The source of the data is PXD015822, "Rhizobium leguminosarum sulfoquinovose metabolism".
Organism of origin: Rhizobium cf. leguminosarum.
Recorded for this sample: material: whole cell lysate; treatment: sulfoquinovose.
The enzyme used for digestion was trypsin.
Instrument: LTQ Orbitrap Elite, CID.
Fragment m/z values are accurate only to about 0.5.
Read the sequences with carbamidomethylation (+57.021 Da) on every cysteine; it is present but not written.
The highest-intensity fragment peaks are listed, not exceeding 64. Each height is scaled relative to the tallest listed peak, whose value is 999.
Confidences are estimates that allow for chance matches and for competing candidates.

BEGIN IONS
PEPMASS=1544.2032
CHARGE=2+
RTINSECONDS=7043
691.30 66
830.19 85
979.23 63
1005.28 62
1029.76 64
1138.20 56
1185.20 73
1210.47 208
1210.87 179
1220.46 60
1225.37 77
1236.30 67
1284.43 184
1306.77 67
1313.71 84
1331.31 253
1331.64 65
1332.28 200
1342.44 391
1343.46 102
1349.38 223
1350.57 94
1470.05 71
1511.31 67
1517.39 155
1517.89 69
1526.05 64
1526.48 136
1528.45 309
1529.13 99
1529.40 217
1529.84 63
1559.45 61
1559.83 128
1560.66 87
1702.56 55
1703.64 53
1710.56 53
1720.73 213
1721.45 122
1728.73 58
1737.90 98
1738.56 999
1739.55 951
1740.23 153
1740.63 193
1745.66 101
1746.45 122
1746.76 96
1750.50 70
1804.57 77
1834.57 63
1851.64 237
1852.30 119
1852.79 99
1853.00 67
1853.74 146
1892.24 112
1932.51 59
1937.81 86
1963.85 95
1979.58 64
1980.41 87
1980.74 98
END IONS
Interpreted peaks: 1738.56 is y16 | 1739.55 is y16 M+1 | 1342.44 is y13 | 1528.45 is y14 | 1331.31 is b11-H2O | 1851.64 is y17 | 1349.38 is b11 | 1210.47 is y22^2 | 1284.43 is y23^2 | 1559.83 is b13 | 1343.46 is y13 M+1 | 1745.66 is b14 | 1350.57 is b11 M+1 | 1980.41 is y18 M+1 | 1560.66 is b13 M+1 | 1511.31 is y14-NH3 | 1236.30 is b10 | 691.30 is y6 | 1979.58 is y18 | 1834.57 is y17-NH3 | 979.23 is b8 | 1005.28 is y10-H2O | 1728.73 is b14-NH3 | 1138.20 is y11
Putative peptide: EFDEFPTLEQLPLWGFDGSSTMQAEGR
Assignment confidence: 90%
Elemental formula: C138H199N33O46S
Calculated mass: 3086.3968 Da
Precursor mass error: -1.6 ppm
Share of listed intensity explained: 55%
Backbone bonds with an ion: 10 of 26
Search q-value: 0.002
Precursor neutral mass: 3086.392 Da